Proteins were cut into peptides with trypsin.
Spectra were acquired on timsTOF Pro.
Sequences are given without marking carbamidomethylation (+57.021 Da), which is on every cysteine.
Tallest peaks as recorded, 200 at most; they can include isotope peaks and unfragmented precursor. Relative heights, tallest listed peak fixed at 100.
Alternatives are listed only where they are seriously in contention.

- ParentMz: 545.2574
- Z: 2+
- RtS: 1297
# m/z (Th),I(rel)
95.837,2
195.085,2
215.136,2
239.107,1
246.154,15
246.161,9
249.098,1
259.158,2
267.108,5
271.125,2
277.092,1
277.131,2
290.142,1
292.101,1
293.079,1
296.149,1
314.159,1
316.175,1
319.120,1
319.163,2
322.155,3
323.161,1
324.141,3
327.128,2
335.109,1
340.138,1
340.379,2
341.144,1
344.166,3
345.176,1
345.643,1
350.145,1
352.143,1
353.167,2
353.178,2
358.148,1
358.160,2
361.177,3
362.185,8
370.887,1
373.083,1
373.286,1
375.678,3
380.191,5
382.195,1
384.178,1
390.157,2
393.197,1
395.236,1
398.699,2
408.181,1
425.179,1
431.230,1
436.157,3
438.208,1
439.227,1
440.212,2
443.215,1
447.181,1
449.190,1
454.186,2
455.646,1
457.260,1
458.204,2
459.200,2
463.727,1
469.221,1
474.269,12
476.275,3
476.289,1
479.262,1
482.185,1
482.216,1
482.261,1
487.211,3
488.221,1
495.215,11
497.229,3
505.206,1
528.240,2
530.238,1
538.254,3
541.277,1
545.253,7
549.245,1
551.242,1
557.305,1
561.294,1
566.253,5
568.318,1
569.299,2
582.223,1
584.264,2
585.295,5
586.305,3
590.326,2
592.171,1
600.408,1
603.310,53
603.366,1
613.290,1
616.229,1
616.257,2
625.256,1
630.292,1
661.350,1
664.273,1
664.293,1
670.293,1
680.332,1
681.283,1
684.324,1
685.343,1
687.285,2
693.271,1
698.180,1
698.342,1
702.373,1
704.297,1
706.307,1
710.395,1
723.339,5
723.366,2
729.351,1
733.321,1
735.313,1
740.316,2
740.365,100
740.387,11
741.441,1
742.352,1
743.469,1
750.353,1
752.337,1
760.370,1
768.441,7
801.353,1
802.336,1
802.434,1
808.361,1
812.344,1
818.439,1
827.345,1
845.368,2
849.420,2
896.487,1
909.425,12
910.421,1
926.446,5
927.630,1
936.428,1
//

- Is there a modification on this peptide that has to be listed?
  None.

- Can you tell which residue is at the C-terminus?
  Residue: arginine (R).

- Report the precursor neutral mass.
  1088.500 Da, where the mass equals 2 times (m/z − 1.00728).

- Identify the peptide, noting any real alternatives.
  YWHEIDAR
Conf.: 99%

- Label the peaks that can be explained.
  y(2)+	246.154
internal-HE-H2O	249.098
internal-HE	267.108
a(2)+	322.155
a(2)+ 13C	323.161
b(2)+	350.145
internal-EID	358.160
y(3)+	361.177
internal-HEI	380.191
b(7)-H2O++	449.190
b(7)++	458.204
y(7)++	463.727
y(4)+	474.269
b(3)+	487.211
y(5)-H2O+	585.295
y(5)+	603.310
b(4)+	616.257
y(6)-NH3+	723.339
y(6)+	740.365
y(7)-NH3+	909.425
y(7)-NH3+ 13C	910.421
y(7)+	926.446

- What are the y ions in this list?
  y2, y3, y4, y5, y6 and y7.

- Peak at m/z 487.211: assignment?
  It is b(3)+ at m/z 487.211: the first 3 residues (YWH), charge 1+.